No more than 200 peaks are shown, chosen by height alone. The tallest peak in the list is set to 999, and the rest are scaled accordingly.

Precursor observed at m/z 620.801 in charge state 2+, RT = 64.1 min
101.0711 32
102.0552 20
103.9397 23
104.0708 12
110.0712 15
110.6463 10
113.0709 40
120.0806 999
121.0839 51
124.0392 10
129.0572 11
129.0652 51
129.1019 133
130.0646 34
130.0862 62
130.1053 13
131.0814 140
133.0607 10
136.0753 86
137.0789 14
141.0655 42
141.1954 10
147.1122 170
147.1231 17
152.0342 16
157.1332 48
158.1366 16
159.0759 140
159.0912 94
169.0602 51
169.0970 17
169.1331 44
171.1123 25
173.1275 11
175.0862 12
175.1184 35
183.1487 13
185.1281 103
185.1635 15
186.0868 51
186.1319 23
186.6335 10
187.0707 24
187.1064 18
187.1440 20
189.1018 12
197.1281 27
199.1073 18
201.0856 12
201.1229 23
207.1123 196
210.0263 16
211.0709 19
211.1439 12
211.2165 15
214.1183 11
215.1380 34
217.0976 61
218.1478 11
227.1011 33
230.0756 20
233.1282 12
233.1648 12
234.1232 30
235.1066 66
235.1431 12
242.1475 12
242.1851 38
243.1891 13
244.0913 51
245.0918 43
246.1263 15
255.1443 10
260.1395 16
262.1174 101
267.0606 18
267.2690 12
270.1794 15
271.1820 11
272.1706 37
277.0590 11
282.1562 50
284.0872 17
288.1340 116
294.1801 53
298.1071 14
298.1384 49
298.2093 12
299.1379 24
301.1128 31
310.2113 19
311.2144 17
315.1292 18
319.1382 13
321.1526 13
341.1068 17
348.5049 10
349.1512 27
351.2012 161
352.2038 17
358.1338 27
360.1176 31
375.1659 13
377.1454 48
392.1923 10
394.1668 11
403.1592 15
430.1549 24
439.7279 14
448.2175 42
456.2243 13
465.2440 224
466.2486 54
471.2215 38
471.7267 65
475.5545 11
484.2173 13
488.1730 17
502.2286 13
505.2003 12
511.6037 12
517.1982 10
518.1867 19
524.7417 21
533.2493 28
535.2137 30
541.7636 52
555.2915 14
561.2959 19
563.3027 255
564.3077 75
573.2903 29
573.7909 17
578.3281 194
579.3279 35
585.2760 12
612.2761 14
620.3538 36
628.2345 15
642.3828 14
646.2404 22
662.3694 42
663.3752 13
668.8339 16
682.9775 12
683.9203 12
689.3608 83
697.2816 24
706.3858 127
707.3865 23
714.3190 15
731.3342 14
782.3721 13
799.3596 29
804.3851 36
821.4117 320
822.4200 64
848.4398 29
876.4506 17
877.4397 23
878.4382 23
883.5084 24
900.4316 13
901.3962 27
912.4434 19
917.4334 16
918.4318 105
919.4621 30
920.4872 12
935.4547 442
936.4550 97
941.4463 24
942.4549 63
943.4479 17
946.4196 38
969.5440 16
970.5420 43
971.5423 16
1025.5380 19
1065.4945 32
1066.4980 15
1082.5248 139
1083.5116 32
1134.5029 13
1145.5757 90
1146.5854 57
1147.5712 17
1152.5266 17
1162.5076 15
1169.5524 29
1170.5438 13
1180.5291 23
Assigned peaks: 147.1122 y1 +K | 294.1801 y2 +F | 351.2012 y3 +G | 465.2440 y4 +N | 578.3281 y5 +L | 706.3858 y6 +Q | 821.4117 y7 +D | 935.4547 y8 +N | 1082.5248 y9 +F | 541.7636 y9^2 | 1169.5524 y10 +S | 585.2760 y10^2 | 159.0759 b2 +AS | 535.2137 b5 +FND | 129.1019 y1-H2O | 130.0862 y1-NH3 | 448.2175 y4-NH3 | 561.2959 y5-NH3 | 689.3608 y6-NH3 | 804.3851 y7-NH3 | 918.4318 y8-NH3 | 1065.4945 y9-NH3 | 533.2493 y9-NH3^2 | 1152.5266 y10-NH3 | 141.0655 b2-H2O | 288.1340 b3-H2O | 403.1592 b4-NH3 | 517.1982 b5-H2O | 518.1867 b5-NH3 | 646.2404 b6-NH3 | 131.0814 a2 | 207.1123 int(SF-CO) | 217.0976 int(SF-H2O) | 230.0756 int(ND) | 234.1232 int(FN-CO) | 235.1066 int(SF) | 242.1475 int(QL) | 244.0913 int(DQ) | 262.1174 int(FN) | 319.1382 int(NGF) | 349.1512 int(SFN) | 358.1338 int(NDQ) | 377.1454 int(FND) | 471.2215 int(NDQL) | 505.2003 int(FNDQ) | 101.0711 Q immonium | 120.0806 F immonium | 121.0839 F immonium isotope | 130.1053 y1-H2O isotope | 352.2038 y3 isotope | 466.2486 y4 isotope | 579.3279 y5 isotope | 707.3865 y6 isotope | 822.4200 y7 isotope | 936.4550 y8 isotope | 1066.4980 y9-NH3 isotope
Proposed peptide: ASFNDQLNGFK
Confidence: 0.99
Modifications: none | Molecular formula: C55H81N15O18 | Calculated mass: 1239.5884 Da | Cleavages seen: 10 of 10 | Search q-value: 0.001 | Protein: Peroxidase (AXG93_1847s1520, A0A176VGG8) | Location: 194-204 | Protein's organism: Marchantia polymorpha | Peptide ends: one end was not made by the enzyme

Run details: organism=Marchantia polymorpha. Sample details: run type: fraction series; material: thallus with rhizoids; pooled conditions: Tak-1, Tak-2, Mpfer-1, Mpmri-1; extract: strong cation exchange fractionation; fraction: SCX fraction 6. Digestion protease: trypsin. How were the spectra acquired? On Q Exactive Plus, using HCD.